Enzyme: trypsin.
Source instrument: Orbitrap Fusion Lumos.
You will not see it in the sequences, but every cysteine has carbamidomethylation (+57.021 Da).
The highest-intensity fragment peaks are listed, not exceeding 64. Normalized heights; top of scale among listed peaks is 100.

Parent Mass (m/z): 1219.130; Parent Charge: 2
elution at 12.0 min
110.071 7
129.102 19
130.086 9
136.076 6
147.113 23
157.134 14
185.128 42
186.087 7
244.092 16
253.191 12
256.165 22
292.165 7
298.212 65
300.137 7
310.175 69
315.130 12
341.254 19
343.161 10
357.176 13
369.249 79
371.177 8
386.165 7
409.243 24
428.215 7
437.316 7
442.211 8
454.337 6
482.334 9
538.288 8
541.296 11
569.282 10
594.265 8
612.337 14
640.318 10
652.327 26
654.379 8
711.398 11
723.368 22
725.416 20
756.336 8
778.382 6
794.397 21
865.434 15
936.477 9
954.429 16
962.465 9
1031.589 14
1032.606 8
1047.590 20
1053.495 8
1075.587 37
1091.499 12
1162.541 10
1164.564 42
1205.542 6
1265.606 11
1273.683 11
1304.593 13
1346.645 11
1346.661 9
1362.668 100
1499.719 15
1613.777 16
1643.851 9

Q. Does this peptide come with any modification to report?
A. None.

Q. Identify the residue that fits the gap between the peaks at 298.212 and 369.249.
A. Here the gap is 71.037, a match for alanine (A) with its residue mass of 71.037.

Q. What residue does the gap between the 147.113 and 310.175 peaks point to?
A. The difference is 163.062, which corresponds to tyrosine (Y), residue mass 163.063.

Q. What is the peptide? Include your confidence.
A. LAIALGDAVNHPTPMAAAANEVYK - high, 99%

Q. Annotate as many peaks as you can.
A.
  110.071 immonium H
  129.102 y(1)-18
  130.086 y(1)-17
  136.076 immonium Y
  147.113 y(1)
  157.134 a(2)
  185.128 b(2)
  186.087 int. AN
  244.092 int. NE
  256.165 int. AIA
  292.165 y(2)-18
  298.212 b(3)
  300.137 int. PMA
  310.175 y(2)
  315.130 int. ANE
  341.254 a(4)
  343.161 int. NEV
  357.176 int. ALGD
  369.249 b(4)
  371.177 int. PMAA
  386.165 int. AANE
  409.243 y(3)
  442.211 int. PMAAA
  454.337 a(5)
  482.334 b(5)
  538.288 y(4)
  652.327 y(5)
  654.379 b(7)
  723.368 y(6)
  725.416 b(8)
  794.397 y(7)
  865.434 y(8)
  936.477 y(9)
  1047.590 a(11)
  1075.587 b(11)
  1164.564 y(11)
  1265.606 y(12)
  1273.683 b(13)
  1362.668 y(13)
  1499.719 y(14)
  1613.777 y(15)
  1643.851 b(17)